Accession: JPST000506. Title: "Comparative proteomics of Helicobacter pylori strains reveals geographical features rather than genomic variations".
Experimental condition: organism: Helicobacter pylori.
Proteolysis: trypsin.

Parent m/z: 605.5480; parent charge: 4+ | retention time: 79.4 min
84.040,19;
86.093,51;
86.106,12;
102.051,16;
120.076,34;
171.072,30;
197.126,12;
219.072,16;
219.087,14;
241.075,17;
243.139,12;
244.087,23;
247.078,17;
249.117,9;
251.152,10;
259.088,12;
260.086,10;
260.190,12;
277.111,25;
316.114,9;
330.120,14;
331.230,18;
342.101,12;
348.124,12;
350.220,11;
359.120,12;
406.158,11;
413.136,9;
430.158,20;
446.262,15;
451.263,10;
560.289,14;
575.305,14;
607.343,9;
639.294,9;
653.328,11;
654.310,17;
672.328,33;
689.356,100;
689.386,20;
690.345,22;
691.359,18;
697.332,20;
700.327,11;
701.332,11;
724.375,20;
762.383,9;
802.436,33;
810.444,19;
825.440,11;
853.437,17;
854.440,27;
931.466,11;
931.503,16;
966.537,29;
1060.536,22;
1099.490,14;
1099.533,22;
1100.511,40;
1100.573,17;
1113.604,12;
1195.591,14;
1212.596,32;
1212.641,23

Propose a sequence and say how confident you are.
- DMTIVHLC(cam)EIFEEINEDALK: 99%

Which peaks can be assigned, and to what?
y6 (689.356); y7 (802.436); y6-NH3 (672.328); b10 (1212.596); y9 (1060.536); int(NEDA) (430.158); b6 (697.332); b7 (810.444); y17^3+ (691.359); y3 (331.230); b2 (247.078); y14-NH3^2+ (853.437); y4 (446.262); b5 (560.289); y5 (575.305); a2 (219.087); b3-H2O (330.120); b9 (1099.490); b3 (348.124); int(NED) (359.120); y2 (260.190); int(FEE) (406.158); int(IVH) (350.220); y8 (931.466); int(TIVH) (451.263); int(EDA) (316.114)

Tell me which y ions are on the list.
y2, y3, y4, y5, y6, y7, y8, y9 and y17.

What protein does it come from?
2-ketoisovalerate ferredoxin oxidoreductase (BB451_04780, A0AAW9KFR5, Helicobacter pylori), residues 367 to 386; the same sequence is also encoded elsewhere (other genes: 4).

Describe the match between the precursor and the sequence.
We calculate m/z 605.5435, so the error is +7.5 ppm.

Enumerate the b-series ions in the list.
b2, b3, b5, b6, b7, b9 and b10.